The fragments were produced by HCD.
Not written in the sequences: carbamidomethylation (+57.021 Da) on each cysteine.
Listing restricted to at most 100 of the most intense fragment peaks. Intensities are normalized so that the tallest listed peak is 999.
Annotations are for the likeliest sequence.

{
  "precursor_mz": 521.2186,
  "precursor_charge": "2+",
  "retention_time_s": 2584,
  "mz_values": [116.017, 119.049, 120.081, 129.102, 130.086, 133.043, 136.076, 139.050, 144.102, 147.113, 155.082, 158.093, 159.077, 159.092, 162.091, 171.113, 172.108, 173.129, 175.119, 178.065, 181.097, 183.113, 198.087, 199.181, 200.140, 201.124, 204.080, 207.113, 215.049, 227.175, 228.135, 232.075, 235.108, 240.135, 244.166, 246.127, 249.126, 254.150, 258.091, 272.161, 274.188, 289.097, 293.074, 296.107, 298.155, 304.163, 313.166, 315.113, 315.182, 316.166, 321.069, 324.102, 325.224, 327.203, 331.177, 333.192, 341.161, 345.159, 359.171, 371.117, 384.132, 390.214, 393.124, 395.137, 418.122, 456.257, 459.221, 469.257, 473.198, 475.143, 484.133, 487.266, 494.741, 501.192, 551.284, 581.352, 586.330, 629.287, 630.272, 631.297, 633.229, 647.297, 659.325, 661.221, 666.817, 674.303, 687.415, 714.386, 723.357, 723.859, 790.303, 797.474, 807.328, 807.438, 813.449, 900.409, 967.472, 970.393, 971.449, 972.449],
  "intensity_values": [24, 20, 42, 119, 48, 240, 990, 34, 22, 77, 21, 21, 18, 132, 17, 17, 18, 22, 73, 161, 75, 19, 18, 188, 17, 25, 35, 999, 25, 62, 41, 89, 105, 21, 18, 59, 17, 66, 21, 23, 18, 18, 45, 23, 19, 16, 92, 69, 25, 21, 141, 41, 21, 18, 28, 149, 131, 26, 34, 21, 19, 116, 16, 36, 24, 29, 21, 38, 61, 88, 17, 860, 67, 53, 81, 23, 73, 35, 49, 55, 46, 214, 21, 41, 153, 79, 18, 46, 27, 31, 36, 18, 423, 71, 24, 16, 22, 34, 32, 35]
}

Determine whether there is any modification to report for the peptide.
Nope.

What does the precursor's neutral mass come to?
Subtract 1.00728 from the m/z and multiply the result by 2: 1040.423 Da.

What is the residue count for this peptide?
Residue count: 8.

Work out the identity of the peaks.
129.102 y1-H2O | 130.086 y1-NH3 | 133.043 immonium C(cam) | 136.076 immonium Y | 147.113 y1 | 155.082 int PG | 159.092 immonium W | 207.113 a2 | 235.108 b2 | 258.091 int CP | 293.074 int CC-CO | 296.107 int YC-CO | 315.113 int CPG | 315.182 y2-H2O | 316.166 y2-NH3 | 321.069 int CC | 324.102 int YC | 333.192 y2 | 341.161 int PGW | 390.214 y3 | 395.137 b3 | 418.122 int CCP | 469.257 y4-H2O | 475.143 int CCPG | 484.133 int YCC | 487.266 y4 | 501.192 int CPGW | 630.272 y5-NH3 | 647.297 y5 | 790.303 y6-NH3 | 807.328 y6 | 970.393 y7

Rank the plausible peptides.
AYCCPGWK
Reliability: very high